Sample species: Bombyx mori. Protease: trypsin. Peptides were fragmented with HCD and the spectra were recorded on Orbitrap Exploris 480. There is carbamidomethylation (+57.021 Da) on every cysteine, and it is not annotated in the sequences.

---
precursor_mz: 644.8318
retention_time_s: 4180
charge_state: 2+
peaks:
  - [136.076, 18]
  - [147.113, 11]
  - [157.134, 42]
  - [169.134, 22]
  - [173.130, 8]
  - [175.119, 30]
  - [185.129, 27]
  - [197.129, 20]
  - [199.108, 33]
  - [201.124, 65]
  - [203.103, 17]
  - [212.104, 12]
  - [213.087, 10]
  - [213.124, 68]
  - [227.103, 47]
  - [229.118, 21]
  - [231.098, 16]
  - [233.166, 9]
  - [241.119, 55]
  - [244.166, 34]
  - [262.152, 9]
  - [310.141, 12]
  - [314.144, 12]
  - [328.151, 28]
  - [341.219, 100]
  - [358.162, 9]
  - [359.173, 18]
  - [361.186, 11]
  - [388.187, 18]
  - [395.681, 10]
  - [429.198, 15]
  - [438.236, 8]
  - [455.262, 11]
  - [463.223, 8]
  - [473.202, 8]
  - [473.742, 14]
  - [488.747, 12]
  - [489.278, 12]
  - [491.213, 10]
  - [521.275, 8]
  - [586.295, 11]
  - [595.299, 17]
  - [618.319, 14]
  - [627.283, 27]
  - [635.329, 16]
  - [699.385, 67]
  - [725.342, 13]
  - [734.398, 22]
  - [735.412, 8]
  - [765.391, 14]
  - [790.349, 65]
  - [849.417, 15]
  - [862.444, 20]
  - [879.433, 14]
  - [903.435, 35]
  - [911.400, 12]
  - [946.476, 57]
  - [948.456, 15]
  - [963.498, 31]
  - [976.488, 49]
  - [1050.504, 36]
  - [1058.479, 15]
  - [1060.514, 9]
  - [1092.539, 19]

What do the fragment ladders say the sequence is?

The precursor m/z of 644.8318 at charge 2+ translates to a neutral mass of 1287.649 Da.

Reading from the C-terminal end, the y series starts at water plus a proton (19.018):
y1 147.113: +128.095 = K
y2 244.166: +97.053 = P
y3 341.219: +97.053 = P
y4 455.262: +114.043 = N
y6 699.385: +244.123 = possibly F + P, or L/I + M
y7 862.444: +163.059 = Y
y8 963.498: +101.054 = T
y9 1092.539: +129.041 = E
Whole peptide (MH+) minus the last y ion: 196.12 = possibly P + V

Reading the b ions from the N-terminus, with a proton (1.007) as the start:
b2 197.129: +196.122 = possibly P + V
b ion 948.456: +751.327 = a gap (residues unknown)
MH+ - H2O - last b ion: 322.19 = a gap (residues unknown)

These singly charged ions give only part of the sequence: [gap 196.122]ETY[gap 244.123]NPPK.

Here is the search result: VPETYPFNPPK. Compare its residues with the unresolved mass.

196.122: VP, 196.121 by calculation
244.123: PF, 244.121 by calculation
Its calculated mass is 1287.650 Da, and the precursor gives 1287.649.

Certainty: very strong
Peak identities:
341.219: y3
699.385: y6
946.476: y8-17
244.166: y2
963.498: y8
328.151: internal PET
169.134: a2
862.444: y7
197.129: b2
1092.539: y9
359.173: internal PFN
136.076: immonium Y
595.299: y10^2+
948.456: b8
473.742: y8-17^2+
310.141: internal PET-18
455.262: y4
586.295: y10-18^2+
147.113: y1
491.213: internal PETY
438.236: y4-17